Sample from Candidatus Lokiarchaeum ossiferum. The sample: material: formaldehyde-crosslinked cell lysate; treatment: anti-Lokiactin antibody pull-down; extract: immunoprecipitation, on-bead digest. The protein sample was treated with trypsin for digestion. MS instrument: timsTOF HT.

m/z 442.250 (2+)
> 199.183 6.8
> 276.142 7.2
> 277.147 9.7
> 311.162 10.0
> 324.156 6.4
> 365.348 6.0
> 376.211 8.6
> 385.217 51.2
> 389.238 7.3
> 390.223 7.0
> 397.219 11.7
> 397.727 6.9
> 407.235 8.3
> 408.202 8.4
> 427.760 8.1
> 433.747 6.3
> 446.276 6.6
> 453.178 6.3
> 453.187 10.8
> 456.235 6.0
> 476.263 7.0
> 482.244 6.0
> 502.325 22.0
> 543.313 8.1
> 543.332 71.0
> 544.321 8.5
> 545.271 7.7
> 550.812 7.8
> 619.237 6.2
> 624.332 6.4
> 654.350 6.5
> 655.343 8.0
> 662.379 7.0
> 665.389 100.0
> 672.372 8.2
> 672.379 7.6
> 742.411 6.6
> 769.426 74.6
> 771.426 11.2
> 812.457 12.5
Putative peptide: AFYILEK
Confidence: very likely
Alternative assignments: none found
Modified residues: none
Chemical formula: C44H66N8O11
Intensity explained: 25%
Bond coverage: 4 of 6
Precursor neutral mass: 882.485 Da
What each peak is: y3 (389.238), y6-H2O++ (397.727), y4 (502.325), y5 (665.389), y6 (812.457)